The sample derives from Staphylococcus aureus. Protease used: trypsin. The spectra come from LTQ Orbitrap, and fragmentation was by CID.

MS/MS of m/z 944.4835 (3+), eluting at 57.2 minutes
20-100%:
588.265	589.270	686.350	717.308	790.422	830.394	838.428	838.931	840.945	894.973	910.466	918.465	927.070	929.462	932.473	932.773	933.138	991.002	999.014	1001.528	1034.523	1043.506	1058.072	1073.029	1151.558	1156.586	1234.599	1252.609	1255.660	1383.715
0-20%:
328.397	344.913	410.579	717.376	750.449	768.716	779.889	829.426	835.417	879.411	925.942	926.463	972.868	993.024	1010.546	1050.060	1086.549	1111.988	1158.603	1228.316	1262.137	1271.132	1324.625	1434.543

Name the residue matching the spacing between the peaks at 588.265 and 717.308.
With a residue mass of 129.043, glutamate (E) matches the gap of 129.043.

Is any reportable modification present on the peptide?
None.

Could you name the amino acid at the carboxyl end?
That is lysine (K).

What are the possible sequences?
LAYLDSTATSQTPVQVLNVLEDYYK (99%)

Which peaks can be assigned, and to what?
m/z 588.27: y4
m/z 717.31: y5
m/z 790.42: y13++
m/z 830.39: y6
m/z 835.42: b8
m/z 840.95: y14++
m/z 918.47: b9-H2O
m/z 929.46: y7
m/z 999.01: y17++
m/z 1034.52: y18++
m/z 1043.51: y8
m/z 1151.56: b11
m/z 1156.59: y9
m/z 1234.60: b12-H2O
m/z 1252.61: b12
m/z 1255.66: y10
m/z 1383.72: y11

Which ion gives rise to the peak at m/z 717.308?
That's y5 at m/z 717.308, in other words the last 5 residues (EDYYK), charge 1+.

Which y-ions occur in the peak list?
y4, y5, y6, y7, y8, y9, y10, y11, y13, y14, y17 and y18.